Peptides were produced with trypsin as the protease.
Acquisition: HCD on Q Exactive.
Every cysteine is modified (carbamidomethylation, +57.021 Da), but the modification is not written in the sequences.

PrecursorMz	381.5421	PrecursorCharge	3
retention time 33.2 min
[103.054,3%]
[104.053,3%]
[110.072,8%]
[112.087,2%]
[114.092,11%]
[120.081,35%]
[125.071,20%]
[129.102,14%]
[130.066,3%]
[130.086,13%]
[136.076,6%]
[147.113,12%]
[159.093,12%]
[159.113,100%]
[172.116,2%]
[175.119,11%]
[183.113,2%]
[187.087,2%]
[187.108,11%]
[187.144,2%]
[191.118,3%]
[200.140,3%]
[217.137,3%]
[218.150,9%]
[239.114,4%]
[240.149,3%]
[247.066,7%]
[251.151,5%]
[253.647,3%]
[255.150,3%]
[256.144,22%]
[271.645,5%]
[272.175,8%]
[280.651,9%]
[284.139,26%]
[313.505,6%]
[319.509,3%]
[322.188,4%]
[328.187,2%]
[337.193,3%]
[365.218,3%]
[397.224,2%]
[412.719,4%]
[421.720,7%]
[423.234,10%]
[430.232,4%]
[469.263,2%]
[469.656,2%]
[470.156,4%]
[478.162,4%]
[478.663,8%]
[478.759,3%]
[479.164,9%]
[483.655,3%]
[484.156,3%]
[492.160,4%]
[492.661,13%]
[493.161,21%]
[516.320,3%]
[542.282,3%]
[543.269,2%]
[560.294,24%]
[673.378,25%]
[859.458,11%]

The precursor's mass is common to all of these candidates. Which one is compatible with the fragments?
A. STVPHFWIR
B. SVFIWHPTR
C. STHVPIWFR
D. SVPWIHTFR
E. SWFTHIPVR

D.

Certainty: 99%
Marked peaks: 110.072 (H immonium); 112.087 (R-17 immonium); 120.081 (F immonium); 159.093 (W immonium); 159.113 (a2); 175.119 (y1); 187.108 (b2); 239.114 (HT internal); 251.151 (IH internal); 256.144 (PW-28 internal); 271.645 (y4-18^2); 280.651 (y4^2); 284.139 (PW internal); 319.509 (y7^3); 322.188 (y2); 328.187 (y5-18^2); 337.193 (y5^2); 397.224 (PWI internal); 421.720 (y6-17^2); 423.234 (y3); 430.232 (y6^2); 478.759 (y7^2); 542.282 (y4-18); 543.269 (y4-17); 560.294 (y4); 673.378 (y5); 859.458 (y6)